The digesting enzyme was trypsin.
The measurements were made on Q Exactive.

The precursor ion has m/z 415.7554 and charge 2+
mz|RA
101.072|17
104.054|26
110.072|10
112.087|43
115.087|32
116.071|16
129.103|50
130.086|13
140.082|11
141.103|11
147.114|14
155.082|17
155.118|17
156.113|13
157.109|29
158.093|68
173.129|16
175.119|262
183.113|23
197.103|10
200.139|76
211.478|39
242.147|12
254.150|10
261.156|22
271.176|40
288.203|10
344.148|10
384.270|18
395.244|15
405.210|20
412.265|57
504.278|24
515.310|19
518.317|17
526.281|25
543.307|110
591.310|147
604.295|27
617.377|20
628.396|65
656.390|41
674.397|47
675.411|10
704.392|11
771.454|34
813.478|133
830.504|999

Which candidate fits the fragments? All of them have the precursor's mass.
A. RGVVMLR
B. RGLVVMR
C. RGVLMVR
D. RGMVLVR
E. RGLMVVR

RGVVMLR, listed as A. Matched fragment ions of the b and y series: 8 for A, 4 for B, 5 for C, 4 for D and 4 for E.

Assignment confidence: 99%
Matched peaks:
Imm-M: 104.054
Imm-R-NH3: 112.087
y1-H2O: 157.109
y1-NH3: 158.093
y1: 175.119
b2-NH3: 197.103
y2-NH3: 271.176
y2: 288.203
a4: 384.270
b4-NH3: 395.244
b4: 412.265
a5: 515.310
y4: 518.317
b5-NH3: 526.281
b5: 543.307
y5: 617.377
a6: 628.396
b6: 656.390
y6: 674.397
p: 830.504